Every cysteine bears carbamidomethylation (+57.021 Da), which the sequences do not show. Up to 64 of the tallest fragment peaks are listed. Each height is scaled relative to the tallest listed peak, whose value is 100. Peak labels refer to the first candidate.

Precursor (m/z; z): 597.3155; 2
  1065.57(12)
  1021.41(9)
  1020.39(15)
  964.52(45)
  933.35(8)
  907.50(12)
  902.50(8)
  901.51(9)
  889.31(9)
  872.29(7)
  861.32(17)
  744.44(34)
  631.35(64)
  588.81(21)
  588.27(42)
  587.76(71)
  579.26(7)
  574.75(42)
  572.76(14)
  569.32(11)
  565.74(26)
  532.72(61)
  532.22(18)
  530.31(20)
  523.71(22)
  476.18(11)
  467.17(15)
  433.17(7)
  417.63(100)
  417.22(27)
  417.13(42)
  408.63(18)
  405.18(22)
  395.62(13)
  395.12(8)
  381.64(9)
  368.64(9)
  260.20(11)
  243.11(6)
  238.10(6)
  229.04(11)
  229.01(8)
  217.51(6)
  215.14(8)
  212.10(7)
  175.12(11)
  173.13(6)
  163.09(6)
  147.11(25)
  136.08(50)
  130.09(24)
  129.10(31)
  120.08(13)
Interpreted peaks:
- y1+ +R, 175.12
- y4+ +GGQ, 417.22
- y5+ +I, 530.31
- y6+ +T, 631.35
- y7+ +L, 744.44
- y8+ +Y, 907.50
- y9+ +G, 964.52
- y10+ +T, 1065.57
- b2-H2O+, 212.10
- b4-NH3+, 433.17
- parent-NH3++, 588.81
- internal GGQ, 243.11
- imm Y, 136.08
Match: QTGYLTIGGQR 99%
Modified residues: none
Molecular formula: C51H84N16O17
Monoisotopic mass: 1192.6200 Da
Mass error: -3.0 ppm
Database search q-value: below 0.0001
Residues the ladder does not order: G8-Q10

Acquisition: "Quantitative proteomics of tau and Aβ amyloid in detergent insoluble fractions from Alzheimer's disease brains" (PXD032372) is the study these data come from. Species sampled: Homo sapiens. Recorded for this sample: material: frontal cortex; clinical group: Alzheimer's disease. Digestion protease: trypsin. Acquisition details: instrument Orbitrap Eclipse, fragmentation HCD.